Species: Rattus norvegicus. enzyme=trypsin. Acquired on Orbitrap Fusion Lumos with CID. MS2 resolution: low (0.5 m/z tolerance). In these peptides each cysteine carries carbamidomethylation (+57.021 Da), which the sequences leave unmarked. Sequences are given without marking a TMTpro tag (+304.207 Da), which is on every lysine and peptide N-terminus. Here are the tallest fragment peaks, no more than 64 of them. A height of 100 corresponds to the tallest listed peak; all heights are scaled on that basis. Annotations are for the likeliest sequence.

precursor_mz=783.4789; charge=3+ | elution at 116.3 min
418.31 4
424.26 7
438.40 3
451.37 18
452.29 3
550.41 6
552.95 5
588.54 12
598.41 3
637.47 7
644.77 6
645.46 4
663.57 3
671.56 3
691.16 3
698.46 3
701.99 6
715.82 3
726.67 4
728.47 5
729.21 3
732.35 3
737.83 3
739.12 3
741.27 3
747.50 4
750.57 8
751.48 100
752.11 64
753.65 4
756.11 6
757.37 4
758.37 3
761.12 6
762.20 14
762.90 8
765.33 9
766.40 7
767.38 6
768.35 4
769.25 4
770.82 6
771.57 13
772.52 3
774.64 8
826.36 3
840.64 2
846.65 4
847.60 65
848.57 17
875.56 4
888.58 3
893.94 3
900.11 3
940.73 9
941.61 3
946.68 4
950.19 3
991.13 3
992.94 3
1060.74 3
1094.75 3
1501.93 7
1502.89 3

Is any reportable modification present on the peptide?
No, none.

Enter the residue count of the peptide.
It has 16 residues.

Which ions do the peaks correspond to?
451.37,y1 +K
550.41,y2 +V
637.47,y3 +S
750.57,y4 +I
847.60,y5 +P
946.68,y6 +V
1060.74,y7 +N
418.31,b1 +L
588.54,b8++
701.99,b10++ +LN
1501.93,b11 +V
751.48,b11++
900.11,b14++ +PIS
940.73,b15-H2O++
452.29,y1 iso1
848.57,y5 iso1
1502.89,b11 iso1

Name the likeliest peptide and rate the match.
1) LPQGLQYALNVPISVK, 99%

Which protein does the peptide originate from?
Zinc finger protein 148 (Znf148, Q62806), residues 100 to 115; the same sequence is also encoded elsewhere (other genes: 1).

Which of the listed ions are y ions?
y1, y2, y3, y4, y5, y6 and y7.